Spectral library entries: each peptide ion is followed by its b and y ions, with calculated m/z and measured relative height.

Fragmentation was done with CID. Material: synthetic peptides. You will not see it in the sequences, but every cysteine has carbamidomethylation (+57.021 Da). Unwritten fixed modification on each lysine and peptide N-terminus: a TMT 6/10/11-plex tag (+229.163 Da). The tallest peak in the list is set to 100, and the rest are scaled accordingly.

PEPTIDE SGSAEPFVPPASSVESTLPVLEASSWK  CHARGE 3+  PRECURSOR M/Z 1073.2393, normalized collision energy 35
376.276 : 15% y1, 532.293 : 2% b4, 562.355 : 23% y2, 623.356 : 4% y9++, 649.387 : 12% y3
661.335 : 19% b5, 679.898 : 2% y10++, 736.419 : 14% y4, 807.456 : 8% y5, 838.459 : 7% y13++
905.457 : 3% b7, 936.499 : 7% y6, 1004.525 : 100% b8, 1049.583 : 5% y7, 1107.596 : 22% y19++
1148.651 : 2% y8, 1245.704 : 52% y9, 1269.668 : 2% b11, 1279.191 : 2% y22++, 1356.700 : 2% b12
1358.788 : 4% y10, 1422.747 : 2% y25++, 1443.732 : 1% b13, 1459.836 : 1% y11, 1542.800 : 2% b14
1671.843 : 2% b15, 1675.910 : 1% y13, 1859.922 : 2% b17, 1973.006 : 10% b18

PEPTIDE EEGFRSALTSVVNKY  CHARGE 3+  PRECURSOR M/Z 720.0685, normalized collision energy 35
359.213 : 18% b1, 376.729 : 2% y4++, 424.727 : 30% b5++, 468.243 : 11% b6++, 488.255 : 30% b2
503.761 : 10% b7++, 539.339 : 33% y2, 545.277 : 11% b3, 560.303 : 20% b8++, 610.827 : 15% b9++
612.363 : 2% y9++, 653.382 : 100% y3, 654.343 : 75% b10++, 692.345 : 21% b4, 703.878 : 48% b11++
733.930 : 3% y11++, 752.450 : 93% y4, 753.412 : 70% b12++, 807.464 : 7% y12++, 810.433 : 48% b13++
835.975 : 46% y13++, 848.446 : 3% b5, 851.519 : 25% y5, 900.496 : 69% y14++, 938.551 : 36% y6
989.062 : 33% b14++, 1006.516 : 5% b7, 1039.599 : 25% y7, 1119.600 : 7% b8, 1152.683 : 7% y8
1220.647 : 3% b9, 1223.720 : 7% y9, 1307.679 : 5% b10, 1310.752 : 10% y10, 1406.748 : 8% b11
1505.816 : 7% b12, 1619.859 : 3% b13

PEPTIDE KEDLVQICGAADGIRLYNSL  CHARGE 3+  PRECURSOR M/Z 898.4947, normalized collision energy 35
294.218 : 1% b1++, 333.177 : 2% y3, 358.739 : 6% b2++, 383.216 : 1% y6++, 416.252 : 67% b3++
468.269 : 1% y8++, 472.794 : 22% b4++, 496.240 : 2% y4, 522.329 : 25% b5++, 561.301 : 5% y10++
586.358 : 100% b6++, 587.428 : 19% b1, 596.820 : 3% y11++, 609.324 : 2% y5, 625.330 : 3% y12++
642.900 : 51% b7++, 705.346 : 4% y13++, 716.471 : 9% b2, 722.915 : 35% b8++, 751.426 : 20% b9++
761.888 : 8% y14++, 765.425 : 24% y6, 786.945 : 47% b10++, 822.463 : 28% b11++, 825.917 : 61% y15++
831.498 : 21% b3, 875.451 : 8% y16++, 878.509 : 11% y7, 879.977 : 35% b12++, 908.487 : 8% b13++
931.993 : 2% y17++, 935.531 : 59% y8, 944.582 : 10% b4, 965.029 : 22% b14++, 989.507 : 7% y18++
1043.080 : 11% b15++, 1043.650 : 27% b5, 1050.558 : 23% y9, 1099.622 : 17% b16++, 1121.595 : 26% y10
1171.709 : 16% b6, 1181.154 : 16% b17++, 1192.632 : 11% y11, 1238.175 : 12% b18++, 1249.654 : 27% y12
1281.691 : 4% b19++, 1284.793 : 9% b7, 1409.684 : 25% y13, 1444.823 : 1% b8, 1522.768 : 9% y14
1650.827 : 3% y15, 1749.895 : 1% y16, 1758.946 : 1% b12, 1862.979 : 5% y17

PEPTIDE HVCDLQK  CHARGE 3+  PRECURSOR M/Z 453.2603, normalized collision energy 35
252.671 : 5% y2++, 309.213 : 4% y3++, 313.668 : 13% b3++, 366.726 : 1% y4++, 367.229 : 9% b1
371.181 : 100% b4++, 376.276 : 54% y1, 427.723 : 30% b5++, 446.742 : 2% y5++, 466.298 : 11% b2
491.753 : 34% b6++, 496.276 : 3% y6++, 504.334 : 62% y2, 617.418 : 8% y3, 626.328 : 3% b3
732.445 : 7% y4, 741.355 : 16% b4, 854.439 : 8% b5

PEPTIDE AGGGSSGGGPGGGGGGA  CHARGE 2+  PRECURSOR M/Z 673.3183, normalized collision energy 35
261.119 : 9% y4, 301.207 : 9% b1, 318.141 : 3% y5, 358.229 : 8% b2, 375.162 : 17% y6
415.250 : 9% b3, 432.184 : 2% y7, 472.272 : 14% b4, 529.237 : 80% y8, 559.304 : 45% b5
586.258 : 52% y9, 643.279 : 100% y10, 646.336 : 82% b6, 700.301 : 36% y11, 703.357 : 30% b7
760.379 : 47% b8, 787.333 : 15% y12, 817.400 : 91% b9, 874.365 : 12% y13, 914.453 : 5% b10
931.386 : 5% y14, 971.474 : 33% b11, 988.408 : 5% y15, 1028.496 : 32% b12, 1045.429 : 15% y16
1085.517 : 23% b13, 1142.539 : 11% b14